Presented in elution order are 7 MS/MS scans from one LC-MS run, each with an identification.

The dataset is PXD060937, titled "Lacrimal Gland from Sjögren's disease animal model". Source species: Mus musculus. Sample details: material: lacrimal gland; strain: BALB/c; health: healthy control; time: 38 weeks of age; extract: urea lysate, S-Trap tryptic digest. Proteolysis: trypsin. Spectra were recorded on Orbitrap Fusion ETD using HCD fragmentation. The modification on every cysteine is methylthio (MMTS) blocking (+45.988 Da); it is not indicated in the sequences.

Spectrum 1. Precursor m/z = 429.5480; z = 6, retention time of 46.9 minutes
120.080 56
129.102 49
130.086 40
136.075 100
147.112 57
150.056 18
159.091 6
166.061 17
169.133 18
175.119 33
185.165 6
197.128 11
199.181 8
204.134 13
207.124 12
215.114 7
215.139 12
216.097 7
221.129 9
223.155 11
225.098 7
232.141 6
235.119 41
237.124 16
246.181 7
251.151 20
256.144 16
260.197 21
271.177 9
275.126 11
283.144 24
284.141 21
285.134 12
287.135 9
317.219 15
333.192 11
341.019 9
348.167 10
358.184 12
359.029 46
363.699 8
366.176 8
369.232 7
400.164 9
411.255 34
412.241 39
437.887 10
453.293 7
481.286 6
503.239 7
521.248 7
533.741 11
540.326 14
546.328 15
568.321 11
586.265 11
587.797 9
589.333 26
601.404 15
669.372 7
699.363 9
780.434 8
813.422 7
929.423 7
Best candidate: TSNRPLMVIHHLDECPHSQALK - probable
Bond coverage: 6 of 21
Neutral mass: 2571.244 Da
Fragment annotation:
120.080 56 ?
129.102 49 y1-H2O+
130.086 40 y1-NH3+
136.075 100 ?
147.112 57 y1+
150.056 18 ?
159.091 6 ?
166.061 17 ?
169.133 18 ?
175.119 33 ?
185.165 6 ?
197.128 11 ?
199.181 8 ?
204.134 13 ?
207.124 12 ?
215.114 7 ?
215.139 12 ?
216.097 7 ?
221.129 9 ?
223.155 11 ?
225.098 7 ?
232.141 6 ?
235.119 41 ?
237.124 16 ?
246.181 7 ?
251.151 20 ?
256.144 16 ?
260.197 21 y2+
271.177 9 ?
275.126 11 ?
283.144 24 ?
284.141 21 ?
285.134 12 ?
287.135 9 ?
317.219 15 ?
333.192 11 y6-H2O++
341.019 9 ?
348.167 10 ?
358.184 12 ?
359.029 46 ?
363.699 8 ?
366.176 8 ?
369.232 7 ?
400.164 9 ?
411.255 34 ?
412.241 39 ?
437.887 10 ?
453.293 7 ?
481.286 6 ?
503.239 7 ?
521.248 7 ?
533.741 11 ?
540.326 14 ?
546.328 15 y5+
568.321 11 ?
586.265 11 ?
587.797 9 ?
589.333 26 ?
601.404 15 ?
669.372 7 b6+
699.363 9 ?
780.434 8 y7+
813.422 7 b14-H2O++
929.423 7 y8+

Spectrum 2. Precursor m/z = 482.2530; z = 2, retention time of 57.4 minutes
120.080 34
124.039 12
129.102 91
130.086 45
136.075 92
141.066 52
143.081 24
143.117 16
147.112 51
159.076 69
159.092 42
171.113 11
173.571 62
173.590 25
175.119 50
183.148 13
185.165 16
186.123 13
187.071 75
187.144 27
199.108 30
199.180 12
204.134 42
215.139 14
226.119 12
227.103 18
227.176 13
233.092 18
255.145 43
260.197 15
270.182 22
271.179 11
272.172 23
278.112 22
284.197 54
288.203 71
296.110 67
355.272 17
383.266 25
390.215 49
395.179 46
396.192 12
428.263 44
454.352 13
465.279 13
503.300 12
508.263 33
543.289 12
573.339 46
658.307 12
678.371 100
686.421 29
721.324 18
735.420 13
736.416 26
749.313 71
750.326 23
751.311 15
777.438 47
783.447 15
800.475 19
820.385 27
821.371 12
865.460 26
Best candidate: GEVGLLVCK - confident
Bond coverage: 6 of 8
Neutral mass: 962.491 Da
Fragment annotation:
120.080 34 ?
124.039 12 ?
129.102 91 y1-H2O+
130.086 45 y1-NH3+
136.075 92 ?
141.066 52 ?
143.081 24 ?
143.117 16 ?
147.112 51 y1+
159.076 69 a2+
159.092 42 ?
171.113 11 ?
173.571 62 ?
173.590 25 ?
175.119 50 ?
183.148 13 ?
185.165 16 ?
186.123 13 ?
187.071 75 b2+
187.144 27 ?
199.108 30 ?
199.180 12 ?
204.134 42 ?
215.139 14 ?
226.119 12 ?
227.103 18 ?
227.176 13 ?
233.092 18 ?
255.145 43 ?
260.197 15 ?
270.182 22 internal VGL
271.179 11 ?
272.172 23 ?
278.112 22 ?
284.197 54 internal GLL
288.203 71 ?
296.110 67 y2+
355.272 17 ?
383.266 25 internal VGLL
390.215 49 ?
395.179 46 y3+
396.192 12 ?
428.263 44 ?
454.352 13 ?
465.279 13 ?
503.300 12 ?
508.263 33 y4+
543.289 12 ?
573.339 46 ?
658.307 12 ?
678.371 100 y6+
686.421 29 ?
721.324 18 ?
735.420 13 ?
736.416 26 ?
749.313 71 ?
750.326 23 ?
751.311 15 ?
777.438 47 y7+
783.447 15 ?
800.475 19 ?
820.385 27 ?
821.371 12 ?
865.460 26 ?

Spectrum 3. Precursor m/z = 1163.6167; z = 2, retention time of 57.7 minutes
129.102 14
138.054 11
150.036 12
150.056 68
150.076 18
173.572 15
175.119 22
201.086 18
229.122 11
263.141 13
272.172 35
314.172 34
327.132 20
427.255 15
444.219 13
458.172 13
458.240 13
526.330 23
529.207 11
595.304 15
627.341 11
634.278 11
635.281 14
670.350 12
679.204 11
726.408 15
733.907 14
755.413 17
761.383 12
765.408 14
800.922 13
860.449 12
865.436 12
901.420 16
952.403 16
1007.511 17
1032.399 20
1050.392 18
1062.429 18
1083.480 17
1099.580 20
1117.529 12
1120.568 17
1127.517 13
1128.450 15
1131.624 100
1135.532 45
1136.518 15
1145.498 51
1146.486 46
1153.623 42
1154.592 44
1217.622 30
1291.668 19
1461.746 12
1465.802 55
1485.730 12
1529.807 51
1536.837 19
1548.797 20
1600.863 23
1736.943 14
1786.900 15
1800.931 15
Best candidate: AELLVAEAPSKPIM(+15.99)VTVEEQR - confident
Bond coverage: 12 of 20
Neutral mass: 2325.219 Da
Fragment annotation:
129.102 14 ?
138.054 11 ?
150.036 12 ?
150.056 68 ?
150.076 18 ?
173.572 15 ?
175.119 22 y1+
201.086 18 b2+
229.122 11 ?
263.141 13 ?
272.172 35 ?
314.172 34 b3+
327.132 20 ?
427.255 15 b4+
444.219 13 ?
458.172 13 ?
458.240 13 ?
526.330 23 b5+
529.207 11 ?
595.304 15 ?
627.341 11 ?
634.278 11 ?
635.281 14 ?
670.350 12 ?
679.204 11 ?
726.408 15 b7+
733.907 14 b14++
755.413 17 ?
761.383 12 y6+
765.408 14 y13++
800.922 13 y14++
860.449 12 y7+
865.436 12 y15++
901.420 16 ?
952.403 16 ?
1007.511 17 ?
1032.399 20 ?
1050.392 18 ?
1062.429 18 ?
1083.480 17 ?
1099.580 20 ?
1117.529 12 ?
1120.568 17 y9+
1127.517 13 ?
1128.450 15 ?
1131.624 100 p-CH4SO++
1135.532 45 ?
1136.518 15 ?
1145.498 51 ?
1146.486 46 ?
1153.623 42 y10-CH4SO+
1154.592 44 ?
1217.622 30 y10+
1291.668 19 ?
1461.746 12 ?
1465.802 55 y13-CH4SO+
1485.730 12 ?
1529.807 51 y13+
1536.837 19 y14-CH4SO+
1548.797 20 ?
1600.863 23 y14+
1736.943 14 ?
1786.900 15 ?
1800.931 15 y16+

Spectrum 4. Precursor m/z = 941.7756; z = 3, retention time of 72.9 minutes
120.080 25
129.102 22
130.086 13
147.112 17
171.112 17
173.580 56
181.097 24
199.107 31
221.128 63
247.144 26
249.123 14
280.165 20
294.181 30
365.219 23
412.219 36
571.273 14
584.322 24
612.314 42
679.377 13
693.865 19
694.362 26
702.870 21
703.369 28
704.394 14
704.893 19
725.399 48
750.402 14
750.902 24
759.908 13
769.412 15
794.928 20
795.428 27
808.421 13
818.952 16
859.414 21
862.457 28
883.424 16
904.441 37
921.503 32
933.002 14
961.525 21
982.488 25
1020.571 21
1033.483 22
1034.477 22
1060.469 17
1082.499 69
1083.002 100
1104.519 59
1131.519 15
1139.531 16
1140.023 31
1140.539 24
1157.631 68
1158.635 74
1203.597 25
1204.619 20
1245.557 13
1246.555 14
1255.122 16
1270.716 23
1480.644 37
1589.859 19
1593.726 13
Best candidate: TFPTVNPSTGEVICQVAEGNKEDVDK - probable
Bond coverage: 11 of 25
Neutral mass: 2822.305 Da
Fragment annotation:
120.080 25 imm(F)
129.102 22 y1-H2O+
130.086 13 y1-NH3+
147.112 17 y1+
171.112 17 ?
173.580 56 ?
181.097 24 ?
199.107 31 ?
221.128 63 a2+
247.144 26 ?
249.123 14 b2+
280.165 20 ?
294.181 30 ?
365.219 23 ?
412.219 36 internal PTVN
571.273 14 internal PSTGEV
584.322 24 ?
612.314 42 ?
679.377 13 ?
693.865 19 ?
694.362 26 ?
702.870 21 ?
703.369 28 ?
704.394 14 ?
704.893 19 ?
725.399 48 ?
750.402 14 ?
750.902 24 ?
759.908 13 ?
769.412 15 ?
794.928 20 ?
795.428 27 ?
808.421 13 ?
818.952 16 ?
859.414 21 ?
862.457 28 ?
883.424 16 ?
904.441 37 y8+
921.503 32 ?
933.002 14 ?
961.525 21 ?
982.488 25 ?
1020.571 21 ?
1033.483 22 y9+
1034.477 22 y9+ M+1
1060.469 17 ?
1082.499 69 y20++
1083.002 100 y20++ M+1
1104.519 59 y10+
1131.519 15 b11+
1139.531 16 y21++
1140.023 31 ?
1140.539 24 ?
1157.631 68 ?
1158.635 74 ?
1203.597 25 y11+
1204.619 20 ?
1245.557 13 ?
1246.555 14 ?
1255.122 16 ?
1270.716 23 ?
1480.644 37 y13+
1589.859 19 ?
1593.726 13 y14+
Looks chimeric with: VFVEHIHVLENSLAFK [z=2] - b2+ 247.144, y2+ 294.181, y3+ 365.219, b5+ 612.314, y6+ 679.377, b6+ 725.399, y7+ 808.421, b7+ 862.457, y8+ 921.503, b8+ 961.525, y9+ 1020.571, y10+ 1157.631, y11+ 1270.716

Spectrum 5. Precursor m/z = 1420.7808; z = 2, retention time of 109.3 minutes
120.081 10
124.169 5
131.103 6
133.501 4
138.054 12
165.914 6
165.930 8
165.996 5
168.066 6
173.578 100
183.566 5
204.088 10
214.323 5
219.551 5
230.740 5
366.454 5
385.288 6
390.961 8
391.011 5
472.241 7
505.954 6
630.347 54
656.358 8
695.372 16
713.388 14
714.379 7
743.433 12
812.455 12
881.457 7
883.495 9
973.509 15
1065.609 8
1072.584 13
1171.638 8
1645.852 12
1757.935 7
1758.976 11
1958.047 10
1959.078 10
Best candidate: TALLDAAGVASLLTTAEAVVTEIPKEEK - probable
Bond coverage: 10 of 27
Neutral mass: 2839.547 Da
Fragment annotation:
120.081 10 ?
124.169 5 ?
131.103 6 ?
133.501 4 ?
138.054 12 ?
165.914 6 ?
165.930 8 ?
165.996 5 ?
168.066 6 ?
173.578 100 ?
183.566 5 ?
204.088 10 ?
214.323 5 ?
219.551 5 ?
230.740 5 ?
366.454 5 ?
385.288 6 ?
390.961 8 ?
391.011 5 ?
472.241 7 ?
505.954 6 ?
630.347 54 y5+
656.358 8 b7+
695.372 16 b8-H2O+
713.388 14 b8+
714.379 7 ?
743.433 12 y6+
812.455 12 b9+
881.457 7 ?
883.495 9 b10+
973.509 15 y8+
1065.609 8 b12-H2O+
1072.584 13 y9+
1171.638 8 y10+
1645.852 12 ?
1757.935 7 y16+
1758.976 11 ?
1958.047 10 y18+
1959.078 10 ?

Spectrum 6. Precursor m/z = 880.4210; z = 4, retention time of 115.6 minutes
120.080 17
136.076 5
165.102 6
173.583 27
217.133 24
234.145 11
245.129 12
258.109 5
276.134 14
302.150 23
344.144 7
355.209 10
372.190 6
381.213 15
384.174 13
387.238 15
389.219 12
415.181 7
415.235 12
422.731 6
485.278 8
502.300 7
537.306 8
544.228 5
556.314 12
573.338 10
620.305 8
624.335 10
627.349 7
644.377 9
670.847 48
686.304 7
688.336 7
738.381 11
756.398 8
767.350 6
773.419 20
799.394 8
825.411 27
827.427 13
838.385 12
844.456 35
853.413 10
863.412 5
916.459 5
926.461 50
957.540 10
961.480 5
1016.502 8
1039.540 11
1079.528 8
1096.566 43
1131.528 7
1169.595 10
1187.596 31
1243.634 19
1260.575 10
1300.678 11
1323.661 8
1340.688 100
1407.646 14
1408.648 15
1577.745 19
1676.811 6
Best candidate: FQSSAVM(+15.99)ALQEASEAYLVGLFEDTNLCAIHAK - probable
Bond coverage: 13 of 31
Neutral mass: 3517.655 Da
Fragment annotation:
120.080 17 imm(F)
136.076 5 imm(Y)
165.102 6 ?
173.583 27 ?
217.133 24 ?
234.145 11 ?
245.129 12 ?
258.109 5 ?
276.134 14 b2+
302.150 23 ?
344.144 7 ?
355.209 10 y3+
372.190 6 ?
381.213 15 ?
384.174 13 ?
387.238 15 ?
389.219 12 ?
415.181 7 ?
415.235 12 ?
422.731 6 ?
485.278 8 ?
502.300 7 ?
537.306 8 ?
544.228 5 ?
556.314 12 ?
573.338 10 ?
620.305 8 b6+
624.335 10 ?
627.349 7 ?
644.377 9 ?
670.847 48 ?
686.304 7 ?
688.336 7 y6+
738.381 11 ?
756.398 8 ?
767.350 6 b7+
773.419 20 ?
799.394 8 ?
825.411 27 ?
827.427 13 ?
838.385 12 b8+
844.456 35 ?
853.413 10 ?
863.412 5 ?
916.459 5 ?
926.461 50 ?
957.540 10 ?
961.480 5 ?
1016.502 8 y9+
1039.540 11 ?
1079.528 8 b10+
1096.566 43 ?
1131.528 7 y10+
1169.595 10 ?
1187.596 31 ?
1243.634 19 ?
1260.575 10 y11+
1300.678 11 ?
1323.661 8 ?
1340.688 100 ?
1407.646 14 y12+
1408.648 15 y12+ M+1
1577.745 19 y14+
1676.811 6 y15+
Looks chimeric with: QFLLAAEAIDDIPFGITSNSGVFSK [z=3] - y2+ 234.145, y3+ 381.213, b3+ 389.219, b4+ 502.300, y5+ 537.306, b5+ 573.338, y6+ 624.335, b6+ 644.377, y7+ 738.381, b7+ 773.419, y8+ 825.411, b8+ 844.456, y9+ 926.461, b9+ 957.540, y10+ 1039.540, y11+ 1096.566, b11+ 1187.596, y12+ 1243.634, b12+ 1300.678, y13+ 1340.688

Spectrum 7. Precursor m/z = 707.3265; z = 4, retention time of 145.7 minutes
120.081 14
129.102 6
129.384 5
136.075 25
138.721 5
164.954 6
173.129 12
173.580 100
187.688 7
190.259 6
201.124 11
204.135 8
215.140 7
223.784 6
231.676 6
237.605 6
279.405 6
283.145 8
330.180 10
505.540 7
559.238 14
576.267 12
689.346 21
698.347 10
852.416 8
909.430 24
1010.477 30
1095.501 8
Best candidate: VTFYVNENGQCSLTTITGYLQEDGK - probable
Bond coverage: 7 of 24
Neutral mass: 2825.277 Da
Fragment annotation:
120.081 14 imm(F)
129.102 6 y1-H2O+
129.384 5 ?
136.075 25 imm(Y)
138.721 5 ?
164.954 6 ?
173.129 12 a2+
173.580 100 ?
187.688 7 ?
190.259 6 ?
201.124 11 b2+
204.135 8 y2+
215.140 7 internal LT
223.784 6 ?
231.676 6 ?
237.605 6 ?
279.405 6 ?
283.145 8 ?
330.180 10 b3-H2O+
505.540 7 ?
559.238 14 y5-NH3+
576.267 12 y5+
689.346 21 y6+
698.347 10 ?
852.416 8 y7+
909.430 24 y8+
1010.477 30 y9+
1095.501 8 ?